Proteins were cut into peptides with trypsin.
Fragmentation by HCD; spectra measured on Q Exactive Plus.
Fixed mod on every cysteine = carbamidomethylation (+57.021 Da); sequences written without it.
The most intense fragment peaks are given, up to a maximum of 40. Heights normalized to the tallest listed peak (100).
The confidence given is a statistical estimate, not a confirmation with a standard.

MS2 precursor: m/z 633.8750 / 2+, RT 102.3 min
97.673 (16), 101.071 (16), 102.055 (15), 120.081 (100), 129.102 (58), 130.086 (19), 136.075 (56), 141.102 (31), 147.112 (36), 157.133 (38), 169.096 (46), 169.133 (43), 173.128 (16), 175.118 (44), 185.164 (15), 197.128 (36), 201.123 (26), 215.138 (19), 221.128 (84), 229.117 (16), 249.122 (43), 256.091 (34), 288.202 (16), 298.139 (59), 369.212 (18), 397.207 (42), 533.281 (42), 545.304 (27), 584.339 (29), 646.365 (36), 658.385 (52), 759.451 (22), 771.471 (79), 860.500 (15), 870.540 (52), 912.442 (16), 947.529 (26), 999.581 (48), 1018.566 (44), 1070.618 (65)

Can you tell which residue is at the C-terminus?
Arginine (R).

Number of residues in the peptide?
11 residues in total.

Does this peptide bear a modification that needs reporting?
No modification to report.

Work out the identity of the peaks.
y1 +R 175.118; y2 +L 288.202; y4 +EQ 545.304; y5 +L 658.385; y6 +L 771.471; y7 +V 870.540; y8 +E 999.581; y9 +A 1070.618; y10++ +P 584.339; b2 +VP 197.128; b4 +AE 397.207; a2 169.133; a4 369.212; int(PAE) 298.139; immonium Q 101.071; immonium E 102.055

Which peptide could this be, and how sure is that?
VPAEVLLEQLR
Posterior probability: 0.99
Other candidates: none

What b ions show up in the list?
b2 and b4.

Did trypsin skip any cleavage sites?
No site was missed.

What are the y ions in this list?
y1, y2, y4, y5, y6, y7, y8, y9 and y10.

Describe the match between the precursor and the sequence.
Referenced to the computed m/z of 633.8744, the error is +0.9 ppm.